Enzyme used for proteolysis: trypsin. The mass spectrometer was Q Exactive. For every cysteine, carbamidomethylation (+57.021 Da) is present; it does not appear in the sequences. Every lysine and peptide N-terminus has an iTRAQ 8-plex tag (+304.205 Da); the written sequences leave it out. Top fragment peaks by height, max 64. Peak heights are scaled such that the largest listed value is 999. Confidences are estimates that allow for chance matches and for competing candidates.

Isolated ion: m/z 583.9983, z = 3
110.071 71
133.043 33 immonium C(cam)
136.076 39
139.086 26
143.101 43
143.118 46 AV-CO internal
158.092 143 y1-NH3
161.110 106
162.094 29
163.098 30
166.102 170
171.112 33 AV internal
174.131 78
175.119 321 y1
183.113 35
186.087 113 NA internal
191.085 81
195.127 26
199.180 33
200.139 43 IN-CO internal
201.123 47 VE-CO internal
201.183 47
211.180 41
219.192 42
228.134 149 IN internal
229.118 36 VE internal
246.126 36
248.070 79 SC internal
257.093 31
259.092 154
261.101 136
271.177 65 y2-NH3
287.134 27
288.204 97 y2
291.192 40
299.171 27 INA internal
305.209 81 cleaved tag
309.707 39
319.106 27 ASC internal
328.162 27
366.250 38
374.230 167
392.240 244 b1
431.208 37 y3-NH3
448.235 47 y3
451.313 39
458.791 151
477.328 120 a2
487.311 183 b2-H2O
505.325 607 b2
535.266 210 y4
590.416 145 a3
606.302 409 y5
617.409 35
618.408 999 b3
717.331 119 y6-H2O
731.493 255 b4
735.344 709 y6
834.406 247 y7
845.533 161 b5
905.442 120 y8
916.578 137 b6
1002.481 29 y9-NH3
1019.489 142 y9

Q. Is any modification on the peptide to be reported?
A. The answer is no.

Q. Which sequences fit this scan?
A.
1) SLLINAVEASCIR: 99%

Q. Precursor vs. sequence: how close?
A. m/z (calc) = 583.9993; error = -1.8 ppm.

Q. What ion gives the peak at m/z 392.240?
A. Peak at m/z 392.240, assigned b1: the first residue (S), charge 1+.

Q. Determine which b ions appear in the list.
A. b1, b2, b3, b4, b5 and b6.

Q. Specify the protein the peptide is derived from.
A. Pyrroline-5-carboxylate reductase (PYCR2, A0A3Q8AG35), residues 252 to 264; it is shared, with other genes numbering 1.